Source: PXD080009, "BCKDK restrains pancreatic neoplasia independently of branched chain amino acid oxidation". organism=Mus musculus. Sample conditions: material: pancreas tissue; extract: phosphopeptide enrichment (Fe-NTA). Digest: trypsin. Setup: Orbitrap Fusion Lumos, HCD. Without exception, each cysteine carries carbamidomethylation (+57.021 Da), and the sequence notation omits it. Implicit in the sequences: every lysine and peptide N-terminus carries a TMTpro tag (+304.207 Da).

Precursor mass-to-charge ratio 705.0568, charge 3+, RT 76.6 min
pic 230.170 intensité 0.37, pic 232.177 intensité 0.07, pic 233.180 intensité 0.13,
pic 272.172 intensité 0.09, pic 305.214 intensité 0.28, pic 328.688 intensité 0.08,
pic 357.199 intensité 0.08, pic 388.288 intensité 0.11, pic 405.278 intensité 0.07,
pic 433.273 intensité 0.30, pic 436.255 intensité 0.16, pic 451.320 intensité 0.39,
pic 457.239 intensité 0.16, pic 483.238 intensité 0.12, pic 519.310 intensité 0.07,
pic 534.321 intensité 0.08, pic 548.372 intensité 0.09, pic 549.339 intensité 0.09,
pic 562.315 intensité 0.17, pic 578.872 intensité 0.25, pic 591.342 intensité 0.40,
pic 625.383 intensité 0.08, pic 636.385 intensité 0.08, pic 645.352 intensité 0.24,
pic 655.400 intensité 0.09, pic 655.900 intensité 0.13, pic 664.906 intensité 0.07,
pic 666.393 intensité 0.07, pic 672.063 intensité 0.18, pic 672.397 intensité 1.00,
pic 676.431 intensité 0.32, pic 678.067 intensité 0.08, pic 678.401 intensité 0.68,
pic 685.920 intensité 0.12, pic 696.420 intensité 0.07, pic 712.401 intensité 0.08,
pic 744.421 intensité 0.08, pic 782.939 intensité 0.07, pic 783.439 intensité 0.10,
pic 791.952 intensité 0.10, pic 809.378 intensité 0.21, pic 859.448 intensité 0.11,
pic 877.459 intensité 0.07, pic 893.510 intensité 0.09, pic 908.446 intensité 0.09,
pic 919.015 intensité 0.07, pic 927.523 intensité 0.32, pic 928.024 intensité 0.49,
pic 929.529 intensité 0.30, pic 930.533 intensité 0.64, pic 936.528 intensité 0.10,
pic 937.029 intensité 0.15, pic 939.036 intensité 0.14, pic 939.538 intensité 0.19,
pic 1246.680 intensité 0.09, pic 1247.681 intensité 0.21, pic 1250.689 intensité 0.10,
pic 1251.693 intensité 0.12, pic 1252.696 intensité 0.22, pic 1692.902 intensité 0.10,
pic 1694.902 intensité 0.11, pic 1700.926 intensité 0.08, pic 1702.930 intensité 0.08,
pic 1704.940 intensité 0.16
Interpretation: QET[+79.9663]VDCLKK
Match probability: 99%
Chemical formula: C70[13C]21H157N16[15N]6O29PS
Calculated mass: 2112.1472 Da
Explained intensity: 30%
Bonds covered: 6 of 8
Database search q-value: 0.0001
Neutral mass: 2112.149 Da
Order taken from the database: C6-K8
Annotation:
pic 230.170 intensité 0.37 = unknown, pic 232.177 intensité 0.07 = unknown, pic 233.180 intensité 0.13 = unknown,
pic 272.172 intensité 0.09 = unknown, pic 305.214 intensité 0.28 = intact tag, pic 328.688 intensité 0.08 = unknown,
pic 357.199 intensité 0.08 = unknown, pic 388.288 intensité 0.11 = unknown, pic 405.278 intensité 0.07 = a1,
pic 433.273 intensité 0.30 = b1, pic 436.255 intensité 0.16 = unknown, pic 451.320 intensité 0.39 = y1,
pic 457.239 intensité 0.16 = unknown, pic 483.238 intensité 0.12 = unknown, pic 519.310 intensité 0.07 = unknown,
pic 534.321 intensité 0.08 = a2, pic 548.372 intensité 0.09 = unknown, pic 549.339 intensité 0.09 = unknown,
pic 562.315 intensité 0.17 = b2, pic 578.872 intensité 0.25 = y4²⁺, pic 591.342 intensité 0.40 = unknown,
pic 625.383 intensité 0.08 = unknown, pic 636.385 intensité 0.08 = y5²⁺, pic 645.352 intensité 0.24 = b3-H3PO4,
pic 655.400 intensité 0.09 = unknown, pic 655.900 intensité 0.13 = unknown, pic 664.906 intensité 0.07 = unknown,
pic 666.393 intensité 0.07 = unknown, pic 672.063 intensité 0.18 = unknown, pic 672.397 intensité 1.00 = precursor-H3PO4³⁺,
pic 676.431 intensité 0.32 = unknown, pic 678.067 intensité 0.08 = unknown, pic 678.401 intensité 0.68 = unknown,
pic 685.920 intensité 0.12 = y6²⁺, pic 696.420 intensité 0.07 = unknown, pic 712.401 intensité 0.08 = unknown,
pic 744.421 intensité 0.08 = b4-H3PO4, pic 782.939 intensité 0.07 = b8-H3PO4²⁺, pic 783.439 intensité 0.10 = b8-H3PO4²⁺+i,
pic 791.952 intensité 0.10 = y8-H3PO4²⁺, pic 809.378 intensité 0.21 = unknown, pic 859.448 intensité 0.11 = b5-H3PO4,
pic 877.459 intensité 0.07 = unknown, pic 893.510 intensité 0.09 = unknown, pic 908.446 intensité 0.09 = unknown,
pic 919.015 intensité 0.07 = unknown, pic 927.523 intensité 0.32 = unknown, pic 928.024 intensité 0.49 = unknown,
pic 929.529 intensité 0.30 = unknown, pic 930.533 intensité 0.64 = unknown, pic 936.528 intensité 0.10 = unknown,
pic 937.029 intensité 0.15 = unknown, pic 939.036 intensité 0.14 = unknown, pic 939.538 intensité 0.19 = unknown,
pic 1246.680 intensité 0.09 = unknown, pic 1247.681 intensité 0.21 = unknown, pic 1250.689 intensité 0.10 = unknown,
pic 1251.693 intensité 0.12 = unknown, pic 1252.696 intensité 0.22 = unknown, pic 1692.902 intensité 0.10 = unknown,
pic 1694.902 intensité 0.11 = unknown, pic 1700.926 intensité 0.08 = unknown, pic 1702.930 intensité 0.08 = unknown,
pic 1704.940 intensité 0.16 = unknown